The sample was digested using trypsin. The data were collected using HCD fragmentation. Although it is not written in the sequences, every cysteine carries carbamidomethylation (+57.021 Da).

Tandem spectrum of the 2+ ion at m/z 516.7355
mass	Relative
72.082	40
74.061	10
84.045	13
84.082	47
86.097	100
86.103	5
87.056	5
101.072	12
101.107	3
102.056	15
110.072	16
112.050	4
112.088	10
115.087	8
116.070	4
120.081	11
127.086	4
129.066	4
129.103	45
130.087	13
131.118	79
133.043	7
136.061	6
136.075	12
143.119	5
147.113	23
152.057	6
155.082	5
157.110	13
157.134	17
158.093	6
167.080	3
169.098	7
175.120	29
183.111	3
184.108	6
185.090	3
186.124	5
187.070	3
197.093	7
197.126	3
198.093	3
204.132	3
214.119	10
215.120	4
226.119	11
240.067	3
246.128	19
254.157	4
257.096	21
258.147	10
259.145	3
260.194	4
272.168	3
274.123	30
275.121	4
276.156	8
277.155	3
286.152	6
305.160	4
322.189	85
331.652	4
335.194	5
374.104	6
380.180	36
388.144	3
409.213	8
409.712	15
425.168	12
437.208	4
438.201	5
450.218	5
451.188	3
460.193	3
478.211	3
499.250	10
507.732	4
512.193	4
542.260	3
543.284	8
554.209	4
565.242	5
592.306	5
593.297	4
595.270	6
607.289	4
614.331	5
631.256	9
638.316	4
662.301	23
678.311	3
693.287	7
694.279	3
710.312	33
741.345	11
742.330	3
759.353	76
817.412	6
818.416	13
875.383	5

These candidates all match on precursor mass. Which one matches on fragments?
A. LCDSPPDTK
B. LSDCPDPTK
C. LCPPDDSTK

The peptide is LCPPDDSTK (C). Matched b and y ions by option: 5 for A, 2 for B and 10 for C.

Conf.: 0.99
Interpreted peaks: 74.061 (immonium T), 84.082 (immonium K-NH3), 86.097 (immonium L/I), 101.107 (immonium K), 129.103 (y1-H2O), 130.087 (y1-NH3), 133.043 (immonium C(cam)), 147.113 (y1), 246.128 (a2), 274.123 (b2), 331.652 (y6^2), 335.194 (y3), 380.180 (y7^2), 425.168 (PPDD internal), 450.218 (y4), 451.188 (y8-H2O^2), 460.193 (y8^2), 507.732 (p-H2O^2), 565.242 (y5), 662.301 (y6), 741.345 (y7-H2O), 742.330 (y7-NH3), 759.353 (y7)